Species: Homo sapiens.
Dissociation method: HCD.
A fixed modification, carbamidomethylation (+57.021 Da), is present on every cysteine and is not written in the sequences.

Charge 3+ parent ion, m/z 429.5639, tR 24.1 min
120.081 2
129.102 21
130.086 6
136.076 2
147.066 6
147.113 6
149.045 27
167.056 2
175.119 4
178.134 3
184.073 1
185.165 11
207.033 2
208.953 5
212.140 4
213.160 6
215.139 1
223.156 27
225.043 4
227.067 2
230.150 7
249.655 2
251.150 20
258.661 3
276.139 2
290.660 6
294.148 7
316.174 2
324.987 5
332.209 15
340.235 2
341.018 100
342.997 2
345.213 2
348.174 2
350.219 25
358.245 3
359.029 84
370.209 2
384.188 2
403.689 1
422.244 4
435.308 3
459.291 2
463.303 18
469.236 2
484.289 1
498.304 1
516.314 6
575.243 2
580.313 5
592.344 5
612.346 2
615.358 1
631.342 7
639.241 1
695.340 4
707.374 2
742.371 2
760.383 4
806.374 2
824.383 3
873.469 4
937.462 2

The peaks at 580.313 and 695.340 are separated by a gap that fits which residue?
It works out to 115.027, which fits aspartate (D) (residue mass 115.027).

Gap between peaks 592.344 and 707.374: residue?
Difference 115.030, in line with aspartate (D) (residue mass 115.027).

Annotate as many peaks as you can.
147.113 (y1) | 294.148 (y2) | 422.244 (y3) | 580.313 (y5) | 290.660 (y5²⁺) | 695.340 (y6) | 348.174 (y6²⁺) | 824.383 (y7) | 937.462 (y8) | 469.236 (y8²⁺) | 251.150 (b2) | 350.219 (b3) | 463.303 (b4) | 592.344 (b5) | 707.374 (b6) | 129.102 (y1-H2O) | 130.086 (y1-NH3) | 230.150 (y2-CH4SO) | 276.139 (y2-H2O) | 358.245 (y3-CH4SO) | 459.291 (y4-CH4SO) | 516.314 (y5-CH4SO) | 258.661 (y5-CH4SO²⁺) | 631.342 (y6-CH4SO) | 316.174 (y6-CH4SO²⁺) | 760.383 (y7-CH4SO) | 806.374 (y7-H2O) | 403.689 (y7-H2O²⁺) | 873.469 (y8-CH4SO) | 332.209 (b3-H2O) | 223.156 (a2) | 435.308 (a4)

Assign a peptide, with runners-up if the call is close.
HIVLEDGTKM[+15.9949]K
How sure: very high